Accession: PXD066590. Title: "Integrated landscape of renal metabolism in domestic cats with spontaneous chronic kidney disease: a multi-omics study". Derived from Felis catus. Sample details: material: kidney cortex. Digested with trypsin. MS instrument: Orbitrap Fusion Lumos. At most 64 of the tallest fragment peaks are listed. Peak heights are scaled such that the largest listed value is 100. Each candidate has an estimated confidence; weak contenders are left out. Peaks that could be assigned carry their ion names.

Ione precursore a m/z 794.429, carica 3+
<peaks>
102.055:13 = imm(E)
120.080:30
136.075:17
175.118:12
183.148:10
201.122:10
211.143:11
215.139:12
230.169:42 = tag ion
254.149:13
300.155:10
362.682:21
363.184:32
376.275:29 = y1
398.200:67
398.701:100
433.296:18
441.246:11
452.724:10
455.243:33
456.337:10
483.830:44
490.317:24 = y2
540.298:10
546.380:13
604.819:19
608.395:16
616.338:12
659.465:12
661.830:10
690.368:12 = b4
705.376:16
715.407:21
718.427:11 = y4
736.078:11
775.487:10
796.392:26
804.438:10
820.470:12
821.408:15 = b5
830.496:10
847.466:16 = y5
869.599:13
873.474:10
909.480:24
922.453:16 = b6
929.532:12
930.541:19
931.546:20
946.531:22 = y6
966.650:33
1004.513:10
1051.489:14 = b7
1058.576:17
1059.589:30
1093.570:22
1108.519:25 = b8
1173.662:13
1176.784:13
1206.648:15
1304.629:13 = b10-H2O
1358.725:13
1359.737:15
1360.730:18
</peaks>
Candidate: [TMT6plex]-MTDIMTEGITIVEDINK[TMT6plex] (99%)
PTMs: a TMT 6/10/11-plex tag on the N-terminus and a TMT 6/10/11-plex tag on K17
Chemical formula: C97[13C]8H179N21[15N]2O34S2
Calculated monoisotopic mass: 2380.2635 Da
Explained intensity: 21%
Source protein: Syntaxin binding protein 1 (STXBP1, A0ABI8ALC4)
Observed mass: 2380.265 Da
Stretches of unproven order: M1-I4, I9-I11, D14-I15
Probably co-isolated: [TMT6plex]-GHGGGEALLGELETLVQDVVR, charge 3, m/z 793.43; its peaks: y1 175.118; y5 616.338; y6 715.407; y8 929.532; y9 1058.576